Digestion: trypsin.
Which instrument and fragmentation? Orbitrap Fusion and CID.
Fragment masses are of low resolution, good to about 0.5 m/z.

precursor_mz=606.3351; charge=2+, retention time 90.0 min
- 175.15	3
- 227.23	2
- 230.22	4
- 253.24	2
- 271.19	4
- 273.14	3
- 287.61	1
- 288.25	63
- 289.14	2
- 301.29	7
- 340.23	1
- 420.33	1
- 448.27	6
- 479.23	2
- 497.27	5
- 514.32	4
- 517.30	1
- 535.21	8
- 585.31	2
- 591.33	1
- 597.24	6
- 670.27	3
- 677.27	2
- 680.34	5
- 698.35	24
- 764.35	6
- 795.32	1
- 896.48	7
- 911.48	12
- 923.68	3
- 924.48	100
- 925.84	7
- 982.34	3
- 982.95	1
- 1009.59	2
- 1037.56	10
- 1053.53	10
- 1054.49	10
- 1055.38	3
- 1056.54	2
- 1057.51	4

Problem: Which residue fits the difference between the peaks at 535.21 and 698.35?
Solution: A gap of 163.14 fits tyrosine (Y), residue mass 163.06.

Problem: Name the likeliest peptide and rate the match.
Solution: (tmt)-AFSYPEIR (very strong, 99%)

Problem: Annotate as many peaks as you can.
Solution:
y1	175.15
y2-NH3	271.19
a1	273.14
y2	288.25
b1	301.29
a2	420.33
b2	448.27
y4-NH3	497.27
y4	514.32
b3-H2O	517.30
b3	535.21
precursor-H2O++	597.24
b4-H2O	680.34
b4	698.35
y6	764.35
a6	896.48
y7	911.48
b6	924.48
a7	1009.59
b7	1037.56

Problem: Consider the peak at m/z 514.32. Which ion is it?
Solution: The peak at m/z 514.32 comes from y4, that is, the last 4 residues (PEIR), charge 1+.

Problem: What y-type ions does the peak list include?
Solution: y1, y2, y4, y6 and y7.